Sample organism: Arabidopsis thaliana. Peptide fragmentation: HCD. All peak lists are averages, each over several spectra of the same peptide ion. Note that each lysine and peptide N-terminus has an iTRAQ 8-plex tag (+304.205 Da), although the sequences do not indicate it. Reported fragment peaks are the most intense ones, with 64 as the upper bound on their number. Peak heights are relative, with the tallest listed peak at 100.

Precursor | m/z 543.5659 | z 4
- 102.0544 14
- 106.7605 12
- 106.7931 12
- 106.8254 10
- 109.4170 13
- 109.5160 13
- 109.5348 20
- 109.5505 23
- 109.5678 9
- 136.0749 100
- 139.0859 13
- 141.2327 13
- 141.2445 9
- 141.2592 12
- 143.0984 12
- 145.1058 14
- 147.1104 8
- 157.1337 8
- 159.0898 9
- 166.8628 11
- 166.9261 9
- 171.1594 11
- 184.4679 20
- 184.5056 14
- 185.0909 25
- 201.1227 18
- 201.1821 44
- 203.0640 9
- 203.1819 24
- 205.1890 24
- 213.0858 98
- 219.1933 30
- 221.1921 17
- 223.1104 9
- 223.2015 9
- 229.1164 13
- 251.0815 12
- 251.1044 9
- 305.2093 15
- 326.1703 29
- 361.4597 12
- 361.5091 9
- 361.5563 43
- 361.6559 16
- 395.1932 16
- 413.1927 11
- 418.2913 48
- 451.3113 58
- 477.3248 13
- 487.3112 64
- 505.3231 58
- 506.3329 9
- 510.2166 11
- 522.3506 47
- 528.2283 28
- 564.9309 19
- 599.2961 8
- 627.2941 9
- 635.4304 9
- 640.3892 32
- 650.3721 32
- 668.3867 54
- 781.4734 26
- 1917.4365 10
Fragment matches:
  451.3113 y1 +K
  522.3506 y2 +A
  635.4304 y3 +L
  418.2913 b1 +L
  505.3231 b2 +S
  668.3867 b3 +Y
  781.4734 b4 +L
  487.3112 b2-H2O
  650.3721 b3-H2O
  477.3248 a2
  640.3892 a3
  326.1703 int. LPD
  413.1927 int. PDLS
  528.2283 int. PDLSD
  627.2941 int. PDLSDV
  102.0544 imm(E)
  136.0749 imm(Y)
  305.2093 whole tag
  506.3329 b2 iso1
Possible sequences:
  LSYLPDLSDVELAK | 0.99
Modified residues: only the fixed ones
Explained intensity: 46%